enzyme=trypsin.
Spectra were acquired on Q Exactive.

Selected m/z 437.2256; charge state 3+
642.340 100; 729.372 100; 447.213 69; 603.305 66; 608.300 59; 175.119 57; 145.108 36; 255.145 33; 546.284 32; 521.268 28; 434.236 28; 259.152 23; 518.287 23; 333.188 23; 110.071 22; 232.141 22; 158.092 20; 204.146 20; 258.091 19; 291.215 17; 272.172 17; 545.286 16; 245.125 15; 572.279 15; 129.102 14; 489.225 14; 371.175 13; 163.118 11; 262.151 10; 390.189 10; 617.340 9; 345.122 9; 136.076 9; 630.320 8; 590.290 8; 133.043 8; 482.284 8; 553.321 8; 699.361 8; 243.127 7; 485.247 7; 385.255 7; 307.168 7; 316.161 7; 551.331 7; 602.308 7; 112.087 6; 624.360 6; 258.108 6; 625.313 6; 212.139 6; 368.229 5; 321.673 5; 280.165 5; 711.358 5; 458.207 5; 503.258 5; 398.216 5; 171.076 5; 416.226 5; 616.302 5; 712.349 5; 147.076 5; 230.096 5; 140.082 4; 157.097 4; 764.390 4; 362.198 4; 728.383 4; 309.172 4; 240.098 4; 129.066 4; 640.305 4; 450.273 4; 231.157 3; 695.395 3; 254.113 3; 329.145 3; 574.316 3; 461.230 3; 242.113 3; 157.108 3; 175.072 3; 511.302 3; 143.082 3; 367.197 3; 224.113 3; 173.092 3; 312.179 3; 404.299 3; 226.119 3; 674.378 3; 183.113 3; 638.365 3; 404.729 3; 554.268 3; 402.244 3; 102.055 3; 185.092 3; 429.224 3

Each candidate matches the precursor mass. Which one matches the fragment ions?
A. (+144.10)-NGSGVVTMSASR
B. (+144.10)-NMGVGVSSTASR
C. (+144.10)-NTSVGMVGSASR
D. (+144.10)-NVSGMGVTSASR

(+144.10)-NMGVGVSSTASR (B). Ion matches (b and y): 4 for A, 12 for B, 4 for C and 5 for D.

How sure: confident
Annotation: y_1 = 175.119 | y_2 = 262.151 | y_3 = 333.188 | y_4 = 434.236 | y_5 = 521.268 | y_6 = 608.300 | y_8 = 764.390 | b_1 = 259.152 | b_2 = 390.189 | b_3 = 447.213 | b_4 = 546.284 | b_5 = 603.305 | y_1-18 = 157.108 | y_1-17 = 158.092 | y_2-17 = 245.125 | y_3-17 = 316.161 | y_4-18 = 416.226 | y_5-18 = 503.258 | y_6-18 = 590.290 | a_1 = 231.157 | a_2 = 362.198 | a_4 = 518.287 | immonium R-17 = 112.087 | intact tag = 145.108